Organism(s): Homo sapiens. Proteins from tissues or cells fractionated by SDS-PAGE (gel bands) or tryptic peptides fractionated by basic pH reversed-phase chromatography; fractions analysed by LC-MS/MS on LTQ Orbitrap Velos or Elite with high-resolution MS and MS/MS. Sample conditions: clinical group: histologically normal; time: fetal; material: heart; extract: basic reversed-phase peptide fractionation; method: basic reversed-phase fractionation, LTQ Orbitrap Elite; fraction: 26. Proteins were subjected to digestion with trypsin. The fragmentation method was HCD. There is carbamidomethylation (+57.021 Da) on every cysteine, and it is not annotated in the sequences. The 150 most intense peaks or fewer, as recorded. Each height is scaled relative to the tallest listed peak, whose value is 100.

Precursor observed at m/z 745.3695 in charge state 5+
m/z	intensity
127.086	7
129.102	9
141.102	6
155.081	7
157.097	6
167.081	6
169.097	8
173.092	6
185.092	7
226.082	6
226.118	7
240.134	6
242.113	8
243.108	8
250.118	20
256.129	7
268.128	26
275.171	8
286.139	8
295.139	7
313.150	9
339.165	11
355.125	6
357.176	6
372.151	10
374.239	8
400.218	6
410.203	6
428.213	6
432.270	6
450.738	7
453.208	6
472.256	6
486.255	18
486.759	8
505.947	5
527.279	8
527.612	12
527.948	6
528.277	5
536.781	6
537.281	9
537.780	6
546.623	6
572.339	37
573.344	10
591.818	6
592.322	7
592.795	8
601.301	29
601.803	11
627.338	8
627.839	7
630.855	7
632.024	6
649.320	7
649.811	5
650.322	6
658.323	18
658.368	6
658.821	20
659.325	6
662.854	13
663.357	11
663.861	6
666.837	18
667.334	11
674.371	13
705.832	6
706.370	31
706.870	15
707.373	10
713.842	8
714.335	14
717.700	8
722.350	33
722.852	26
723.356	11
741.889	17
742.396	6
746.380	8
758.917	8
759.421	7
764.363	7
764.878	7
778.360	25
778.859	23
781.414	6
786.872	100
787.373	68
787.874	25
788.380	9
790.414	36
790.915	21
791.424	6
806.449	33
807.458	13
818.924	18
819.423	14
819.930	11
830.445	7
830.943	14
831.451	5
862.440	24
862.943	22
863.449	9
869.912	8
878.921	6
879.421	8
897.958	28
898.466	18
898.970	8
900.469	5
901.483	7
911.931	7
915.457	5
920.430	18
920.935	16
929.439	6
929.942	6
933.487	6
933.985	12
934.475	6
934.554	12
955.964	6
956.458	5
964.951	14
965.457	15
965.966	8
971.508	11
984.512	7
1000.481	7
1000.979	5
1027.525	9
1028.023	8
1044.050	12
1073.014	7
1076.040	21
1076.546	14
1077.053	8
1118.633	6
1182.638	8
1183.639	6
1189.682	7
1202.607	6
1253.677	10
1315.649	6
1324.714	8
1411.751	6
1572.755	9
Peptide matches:
- KFRPENQATENQEPSTAASGPASAATM[Oxidation]KPHPTVQK (almost certain)
Mods: oxidation on M27; Calculated mass: 3721.8118 Da; Bond coverage: 26 of 34; Residues whose order the peaks leave open: K1-R3, P4-E5, N6-Q7, T26-M27, P29-H30, P31-T32, Q34-K35
Ions assigned: int(GP-CO) 127.086 | y1-H2O 129.102 | int(PA-CO) 141.102 | int(GP) 155.081 | int(PS-CO) 157.097 | int(PS-H2O) 167.081 | int(PA) 169.097 | int(AT) 173.092 | int(PS) 185.092 | int(GPA) 226.118 | int(SGP) 242.113 | int(NQ) 243.108 | int(PAS) 256.129 | int(PST-H2O) 268.128 | y2 275.171 | int(PST) 286.139 | int(ASGP) 313.150 | int(PSTA) 357.176 | int(ENQ) 372.151 | y3 374.239 | int(PSTAA) 428.213 | b3 432.270 | b7^2+ 450.738 | b8^2+ 486.255 | b8^2+ isotope 486.759 | y15^3+ 527.279 | y15^3+ isotope 527.612 | y15^3+ 2nd isotope 527.948 | b9^2+ 536.781 | y5 572.339 | y5 isotope 573.344 | y10^2+ 591.818 | y10^2+ isotope 592.322 | b10-NH3^2+ 592.795 | b10^2+ 601.301 | b10^2+ isotope 601.803 | y11^2+ 627.338 | y11^2+ isotope 627.839 | y12-CH4SO^2+ 630.855 | b11-H2O^2+ 649.320 | b11-NH3^2+ 649.811 | b11^2+ 658.323 | b5 658.368 | b11^2+ isotope 658.821 | b11^2+ 2nd isotope 659.325 | y12^2+ 662.854 | y12^2+ isotope 663.357 | y12^2+ 2nd isotope 663.861 | y13-CH4SO^2+ 674.371 | y13^2+ 706.370 | y13^2+ isotope 706.870 | y13^2+ 2nd isotope 707.373 | b12-NH3^2+ 713.842 | y22^3+ 717.700 | b12^2+ 722.350 | b12^2+ isotope 722.852 | b12^2+ 2nd isotope 723.356 | y14^2+ 741.889 | y14^2+ isotope 742.396 | b13-NH3^2+ 778.360 | b13-NH3^2+ isotope 778.859 | y15-H2O^2+ 781.414 | b13^2+ 786.872 | b13^2+ isotope 787.373 | b13^2+ 2nd isotope 787.874 | b13^2+ 3rd isotope 788.380 | y15^2+ 790.414 | y15^2+ isotope 790.915 | y7 806.449 | y7 isotope 807.458 | y16^2+ 818.924 | y16^2+ isotope 819.423 | y16^2+ 2nd isotope 819.930 | y17-CH4SO^2+ 830.445 | y17-CH4SO^2+ isotope 830.943 | y17-CH4SO^2+ 2nd isotope 831.451 | y17^2+ 862.440 | y17^2+ isotope 862.943 | y17^2+ 2nd isotope 863.449 | b15-H2O^2+ 869.912 | b15^2+ 878.921 | b15^2+ isotope 879.421 | y18^2+ 897.958 | y18^2+ isotope 898.466 | y18^2+ 2nd isotope 898.970 | b7 900.469 | y19-CH4SO^2+ 901.483 | b16-H2O^2+ 920.430 | b16-H2O^2+ isotope 920.935 | b16^2+ 929.439 | b16^2+ isotope 929.942 | y19^2+ 933.487 | y19^2+ isotope 933.985 | y8 934.554 | b17-H2O^2+ 955.964 | b17-H2O^2+ isotope 956.458 | b17^2+ 964.951 | b17^2+ isotope 965.457 | b17^2+ 2nd isotope 965.966 | b8 971.508 | b18^2+ 1000.481 | b18^2+ isotope 1000.979 | y21^2+ 1027.525 | y21^2+ isotope 1028.023 | y22-CH4SO^2+ 1044.050 | y22^2+ 1076.040 | y22^2+ isotope 1076.546 | y22^2+ 2nd isotope 1077.053 | y10-CH4SO 1118.633 | y10 1182.638 | y10 isotope 1183.639 | y11 1253.677 | b11 1315.649 | y12 1324.714 | y13 1411.751 | b13 1572.755